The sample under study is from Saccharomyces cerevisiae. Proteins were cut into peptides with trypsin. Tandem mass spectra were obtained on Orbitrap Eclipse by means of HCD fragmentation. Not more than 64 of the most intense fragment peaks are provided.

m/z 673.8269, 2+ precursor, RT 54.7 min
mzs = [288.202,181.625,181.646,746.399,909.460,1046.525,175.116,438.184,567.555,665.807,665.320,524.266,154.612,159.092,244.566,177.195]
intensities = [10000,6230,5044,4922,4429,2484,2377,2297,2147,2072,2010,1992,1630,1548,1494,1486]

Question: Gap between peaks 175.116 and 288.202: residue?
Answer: The match is leucine or isoleucine (L/I): gap 113.086, residue mass 113.084.

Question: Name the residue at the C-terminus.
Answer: Arginine (R).

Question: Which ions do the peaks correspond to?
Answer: y1 +R 175.116 | y2 +L 288.202 | y6 746.399 | y7 +Y 909.460 | y8 +H 1046.525 | b3 +WNH 438.184 | precursor-17(2+) 665.320 | immonium W 159.092

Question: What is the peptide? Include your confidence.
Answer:
- WNHYLTEDLR (prob. 0.99)